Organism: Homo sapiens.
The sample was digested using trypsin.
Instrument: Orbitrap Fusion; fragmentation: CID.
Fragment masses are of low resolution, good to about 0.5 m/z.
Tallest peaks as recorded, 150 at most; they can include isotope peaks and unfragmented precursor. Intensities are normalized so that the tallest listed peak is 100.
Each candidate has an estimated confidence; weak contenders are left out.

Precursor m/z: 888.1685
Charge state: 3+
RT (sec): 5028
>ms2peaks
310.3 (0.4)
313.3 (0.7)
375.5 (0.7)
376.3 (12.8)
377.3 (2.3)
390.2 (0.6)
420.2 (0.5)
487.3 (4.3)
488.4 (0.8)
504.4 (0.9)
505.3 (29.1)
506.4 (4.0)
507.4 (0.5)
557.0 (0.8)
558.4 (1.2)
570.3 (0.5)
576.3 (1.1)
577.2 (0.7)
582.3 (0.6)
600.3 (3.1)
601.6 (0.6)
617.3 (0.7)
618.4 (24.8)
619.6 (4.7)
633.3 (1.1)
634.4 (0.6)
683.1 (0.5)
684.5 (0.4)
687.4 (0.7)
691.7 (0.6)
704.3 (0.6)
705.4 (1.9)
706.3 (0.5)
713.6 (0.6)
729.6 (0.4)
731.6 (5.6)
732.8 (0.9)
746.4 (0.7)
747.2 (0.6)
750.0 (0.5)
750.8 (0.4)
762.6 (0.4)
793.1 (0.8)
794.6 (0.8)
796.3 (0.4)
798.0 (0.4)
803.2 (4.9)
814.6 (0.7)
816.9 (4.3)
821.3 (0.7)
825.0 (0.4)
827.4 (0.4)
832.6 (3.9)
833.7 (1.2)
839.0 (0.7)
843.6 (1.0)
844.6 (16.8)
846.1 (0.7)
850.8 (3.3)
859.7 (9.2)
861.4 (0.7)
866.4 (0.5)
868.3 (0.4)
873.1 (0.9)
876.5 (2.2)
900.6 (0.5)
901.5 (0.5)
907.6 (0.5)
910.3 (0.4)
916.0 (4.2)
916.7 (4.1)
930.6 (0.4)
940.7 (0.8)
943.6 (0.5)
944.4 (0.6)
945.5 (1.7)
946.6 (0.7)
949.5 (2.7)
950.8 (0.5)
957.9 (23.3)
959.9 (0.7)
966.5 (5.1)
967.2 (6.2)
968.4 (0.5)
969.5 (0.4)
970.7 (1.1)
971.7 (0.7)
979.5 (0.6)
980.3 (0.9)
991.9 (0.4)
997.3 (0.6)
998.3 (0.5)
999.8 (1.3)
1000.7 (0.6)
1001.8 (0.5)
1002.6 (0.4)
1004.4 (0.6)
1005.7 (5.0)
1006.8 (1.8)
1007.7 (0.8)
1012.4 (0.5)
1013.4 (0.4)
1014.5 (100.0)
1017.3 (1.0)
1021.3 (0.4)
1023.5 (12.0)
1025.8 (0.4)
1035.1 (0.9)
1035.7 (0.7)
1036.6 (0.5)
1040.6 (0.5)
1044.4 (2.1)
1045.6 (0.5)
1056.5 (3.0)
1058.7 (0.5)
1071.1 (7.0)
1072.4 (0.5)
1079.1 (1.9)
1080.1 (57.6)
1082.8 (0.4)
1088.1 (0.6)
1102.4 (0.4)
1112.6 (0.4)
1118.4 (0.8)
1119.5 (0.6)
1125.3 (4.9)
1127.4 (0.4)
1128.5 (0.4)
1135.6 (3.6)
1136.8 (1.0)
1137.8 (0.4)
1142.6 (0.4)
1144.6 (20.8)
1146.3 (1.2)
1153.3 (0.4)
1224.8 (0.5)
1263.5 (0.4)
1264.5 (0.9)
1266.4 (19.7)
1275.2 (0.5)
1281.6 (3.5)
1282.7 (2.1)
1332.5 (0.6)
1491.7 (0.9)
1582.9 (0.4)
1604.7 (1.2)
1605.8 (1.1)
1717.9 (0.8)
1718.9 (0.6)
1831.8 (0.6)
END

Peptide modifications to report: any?
Yes. Modification entry: a TMT 6/10/11-plex tag on K21.

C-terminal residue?
Lysine [K].

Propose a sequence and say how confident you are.
FLESVEGNQNYPLLLLTLLEK[+229.1629]
Probability: 0.99

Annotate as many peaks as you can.
m/z 1014.5: b18-H2O^2
m/z 505.3: y2
m/z 618.4: y3
m/z 957.9: b17-H2O^2 or b17-NH3^2
m/z 1144.6: b20^2
m/z 376.3: y1
m/z 1023.5: b18^2
m/z 859.7: b15^2
m/z 731.6: y4
m/z 966.5: b17^2
m/z 803.2: b14^2
m/z 619.6: y3 iso1
m/z 487.3: y2-H2O
m/z 916.0: b16^2
m/z 506.4: y2 iso1
m/z 832.6: y5
m/z 1281.6: b11
m/z 600.3: y3-H2O
m/z 377.3: y1 iso1
m/z 876.5: b8
m/z 1282.7: b11 iso1
m/z 1044.4: y16^2
m/z 833.7: y5 iso1
m/z 732.8: y4 iso1
m/z 488.4: y2-H2O iso1

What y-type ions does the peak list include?
y1, y2, y3, y4, y5 and y16.

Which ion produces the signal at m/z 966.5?
Peak m/z 966.5 -> b17^2: the first 17 residues (FLESVEGNQNYPLLLLT), charge 2+.

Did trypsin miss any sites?
None.

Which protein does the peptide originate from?
Exportin-2 (CSE1L, P55060), residues 32 to 52.